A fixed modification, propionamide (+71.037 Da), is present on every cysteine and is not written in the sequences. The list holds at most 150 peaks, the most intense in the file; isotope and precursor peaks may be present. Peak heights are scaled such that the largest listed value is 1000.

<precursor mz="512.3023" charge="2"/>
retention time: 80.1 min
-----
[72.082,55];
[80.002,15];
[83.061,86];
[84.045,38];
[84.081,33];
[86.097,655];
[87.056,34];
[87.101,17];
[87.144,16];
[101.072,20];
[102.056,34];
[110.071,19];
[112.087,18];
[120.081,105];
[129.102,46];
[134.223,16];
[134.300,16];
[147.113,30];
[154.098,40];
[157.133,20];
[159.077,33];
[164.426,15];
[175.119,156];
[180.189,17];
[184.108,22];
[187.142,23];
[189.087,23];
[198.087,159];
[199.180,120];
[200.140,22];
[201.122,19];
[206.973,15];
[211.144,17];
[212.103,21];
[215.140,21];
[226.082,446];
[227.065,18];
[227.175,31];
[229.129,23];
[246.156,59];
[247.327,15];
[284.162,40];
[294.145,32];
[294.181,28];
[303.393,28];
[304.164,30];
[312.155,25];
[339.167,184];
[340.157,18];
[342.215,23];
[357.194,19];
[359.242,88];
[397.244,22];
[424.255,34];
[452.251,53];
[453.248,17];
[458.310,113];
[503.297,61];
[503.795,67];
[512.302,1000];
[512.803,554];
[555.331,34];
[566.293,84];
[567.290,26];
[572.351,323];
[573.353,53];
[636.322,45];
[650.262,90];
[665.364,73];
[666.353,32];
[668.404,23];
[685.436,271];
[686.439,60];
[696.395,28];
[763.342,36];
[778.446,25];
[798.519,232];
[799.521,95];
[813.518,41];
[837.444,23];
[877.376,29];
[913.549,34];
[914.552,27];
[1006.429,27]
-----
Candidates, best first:
* QD(-18.01)LLNVLAR (confidence 65%)
What each peak is: 72.082 = immonium V | 84.045 = immonium Q-NH3 | 86.097 = immonium L/I | 87.056 = immonium N | 87.101 = immonium L/I M+1 | 101.072 = a1 | 112.087 = immonium R-NH3 | 175.119 = y1 | 198.087 = a2 | 199.180 = internal-LL-CO | 226.082 = b2 | 227.175 = internal-LL | 229.129 = y2-NH3 | 246.156 = y2 | 339.167 = b3 | 342.215 = y3-NH3 | 359.242 = y3 | 424.255 = a4 | 452.251 = b4 | 458.310 = y4 | 503.297 = p-H2O 2+ | 503.795 = p-H2O 2+ M+1 | 512.302 = p 2+ | 512.803 = p 2+ M+1 | 555.331 = y5-NH3 | 566.293 = b5 | 572.351 = y5 | 573.353 = y5 M+1 | 665.364 = b6 | 668.404 = y6-NH3 | 685.436 = y6 | 686.439 = y6 M+1 | 778.446 = b7 | 798.519 = y7 | 799.521 = y7 M+1

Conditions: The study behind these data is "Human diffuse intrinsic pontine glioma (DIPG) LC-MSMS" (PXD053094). In terms of species, the sample is from Homo sapiens. The sample: material: anti-Flag immunoprecipitate from whole-cell lysate; extract: Flag affinity pull-down, SDS-PAGE gel bands. The protein sample was treated with trypsin for digestion. Instrument: Q Exactive HF; fragmentation: HCD.